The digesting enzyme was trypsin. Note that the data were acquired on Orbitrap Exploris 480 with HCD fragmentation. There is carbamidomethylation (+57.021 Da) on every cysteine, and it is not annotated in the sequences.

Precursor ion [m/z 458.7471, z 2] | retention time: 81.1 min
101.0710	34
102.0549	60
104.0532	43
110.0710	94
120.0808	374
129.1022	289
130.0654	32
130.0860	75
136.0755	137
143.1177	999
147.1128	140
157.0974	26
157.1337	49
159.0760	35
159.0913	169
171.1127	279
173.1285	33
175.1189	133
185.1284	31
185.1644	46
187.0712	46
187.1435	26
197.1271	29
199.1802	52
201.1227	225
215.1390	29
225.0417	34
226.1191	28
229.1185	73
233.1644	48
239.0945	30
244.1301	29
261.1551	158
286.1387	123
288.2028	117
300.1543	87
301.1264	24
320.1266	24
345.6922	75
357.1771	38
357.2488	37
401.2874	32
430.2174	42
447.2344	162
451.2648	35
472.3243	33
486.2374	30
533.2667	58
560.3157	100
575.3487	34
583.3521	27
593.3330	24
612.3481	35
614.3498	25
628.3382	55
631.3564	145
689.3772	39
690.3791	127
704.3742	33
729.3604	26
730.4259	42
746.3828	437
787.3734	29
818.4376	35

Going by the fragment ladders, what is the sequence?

Neutral mass 915.480 Da (precursor m/z 458.7471, 2+).

y series (read from the C-terminus; start 19.018, water plus a proton):
y1 147.1128: +128.0950 = K
y2 261.1551: +114.0423 = N
y3 447.2344: +186.0793 = W
y4 560.3157: +113.0813 = L/I
y5 631.3564: +71.0407 = A
y6 746.3828: +115.0264 = possibly D
Beyond the last y ion, up to the whole peptide (MH+): 170.10 = possibly A + V, or G + L/I (order not shown)

b series read N-terminus first; origin at a proton (1.007):
b2 171.1127: +170.1054 = possibly A + V, or G + L/I (order not shown)
b3 286.1387: +115.0260 = possibly D
b4 357.1771: +71.0384 = A

That gives [gap 170.1054][gap 115.0260]ALWNK; these steps do not settle the rest. L = Leu or Ile.

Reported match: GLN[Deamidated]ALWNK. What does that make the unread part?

170.1054 Da is GL, whose residues add up to 170.106.
115.0260 Da is N[Deamidated], whose residues add up to 115.027.
Total: 915.481 Da calculated, 915.480 Da from the precursor.

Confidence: confident, 99%
Fragment assignments: 147.1128: y1, 261.1551: y2, 447.2344: y3, 560.3157: y4, 631.3564: y5, 746.3828: y6, 171.1127: b2, 286.1387: b3, 357.1771: b4, 129.1022: y1-H2O, 130.0860: y1-NH3, 244.1301: y2-NH3, 729.3604: y6-NH3, 143.1177: a2, 157.1337: int AL-CO, 159.0760: int N[Deamidated]A-CO, 185.1284: int AL, 187.0712: int N[Deamidated]A, 201.1227: int LN[Deamidated]-CO, 229.1185: int LN[Deamidated], 300.1543: int LN[Deamidated]A, 486.2374: int N[Deamidated]ALW, 159.0913: imm. W